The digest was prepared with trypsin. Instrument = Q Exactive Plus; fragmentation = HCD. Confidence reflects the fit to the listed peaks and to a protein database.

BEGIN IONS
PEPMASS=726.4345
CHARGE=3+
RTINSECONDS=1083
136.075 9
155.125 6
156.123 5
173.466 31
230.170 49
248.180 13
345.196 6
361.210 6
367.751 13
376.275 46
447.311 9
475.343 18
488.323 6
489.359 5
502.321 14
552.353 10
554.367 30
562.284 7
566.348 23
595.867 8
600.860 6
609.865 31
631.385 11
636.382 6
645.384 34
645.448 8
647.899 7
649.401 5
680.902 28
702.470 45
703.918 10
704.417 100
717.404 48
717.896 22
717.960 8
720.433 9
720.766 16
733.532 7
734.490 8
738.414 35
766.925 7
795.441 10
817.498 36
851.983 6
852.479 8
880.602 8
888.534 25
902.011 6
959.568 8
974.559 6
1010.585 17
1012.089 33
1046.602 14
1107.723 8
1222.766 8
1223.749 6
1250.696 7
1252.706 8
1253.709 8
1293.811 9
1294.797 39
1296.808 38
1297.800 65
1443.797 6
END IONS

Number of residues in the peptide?
The peptide is 15 residues long.

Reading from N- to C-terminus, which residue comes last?
The residue is lysine (K).

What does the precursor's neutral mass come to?
2176.282 Da, calculated as (m/z − 1.00728) × 3.

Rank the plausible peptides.
* [TMT6plex]-FK[TMT6plex]PATQSAAN[Deamidated]GGLVK[TMT6plex] - very strong, 99%

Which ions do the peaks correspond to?
intact tag	230.170
b2^2	367.751
y1	376.275
y2	475.343
b5^2	502.321
b6^2	566.348
b7-18^2	600.860
b7^2	609.865
b8-18^2	636.382
b8^2	645.384
y4	645.448
b9^2	680.902
y5	702.470
precursor-18^3	720.433
precursor-18^3+i	720.766
b2	734.490
b10^2	738.414
b11^2	766.925
b12^2	795.441
y6	817.498
b13^2	851.983
b13^2+i	852.479
y7	888.534
y8	959.568
y9	1046.602
y13	1443.797

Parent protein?
RNA polymerase II transcriptional coactivator-like protein (CTHT_0051160, G0SDB3, Chaetomium thermophilum), residues 20 to 34.

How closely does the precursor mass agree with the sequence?
From the calculated m/z, 726.4348, an error of -0.4 ppm follows.

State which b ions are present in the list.
b2, b5, b6, b7, b8, b9, b10, b11, b12 and b13.

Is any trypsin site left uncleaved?
None were missed.